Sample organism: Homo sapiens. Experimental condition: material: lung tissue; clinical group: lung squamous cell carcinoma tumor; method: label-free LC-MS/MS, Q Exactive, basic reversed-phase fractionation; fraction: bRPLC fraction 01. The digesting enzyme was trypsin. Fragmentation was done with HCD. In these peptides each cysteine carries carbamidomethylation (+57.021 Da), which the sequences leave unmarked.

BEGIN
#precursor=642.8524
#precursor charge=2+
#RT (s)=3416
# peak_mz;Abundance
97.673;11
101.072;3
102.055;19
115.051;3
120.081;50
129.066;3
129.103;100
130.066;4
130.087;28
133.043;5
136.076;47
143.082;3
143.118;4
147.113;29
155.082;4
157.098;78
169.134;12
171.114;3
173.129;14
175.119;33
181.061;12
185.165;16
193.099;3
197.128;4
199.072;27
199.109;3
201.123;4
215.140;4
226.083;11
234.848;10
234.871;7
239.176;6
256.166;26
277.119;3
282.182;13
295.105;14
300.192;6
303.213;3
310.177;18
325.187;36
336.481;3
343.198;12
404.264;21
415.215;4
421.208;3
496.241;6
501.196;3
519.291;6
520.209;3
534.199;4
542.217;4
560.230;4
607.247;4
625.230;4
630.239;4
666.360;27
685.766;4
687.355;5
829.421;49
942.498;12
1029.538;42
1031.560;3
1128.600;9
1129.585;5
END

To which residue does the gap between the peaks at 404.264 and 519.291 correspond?
The residue mass of aspartate (D) is 115.027, which matches the gap of 115.027.

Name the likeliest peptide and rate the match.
{"[Carbamyl]-LVSLYFDTKR": 0.99}

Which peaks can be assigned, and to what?
- imm(F), 120.081
- a1, 129.103
- imm(Y), 136.076
- b1, 157.098
- int SL-CO, 173.129
- y1, 175.119
- int SL, 201.123
- b2, 256.166
- int VSL-H2O, 282.182
- int VSL, 300.192
- y2, 303.213
- b3-H2O, 325.187
- b3, 343.198
- y3, 404.264
- y6^2+, 415.215
- y4, 519.291
- y5, 666.360
- y6, 829.421
- y7, 942.498
- y8, 1029.538
- y9, 1128.600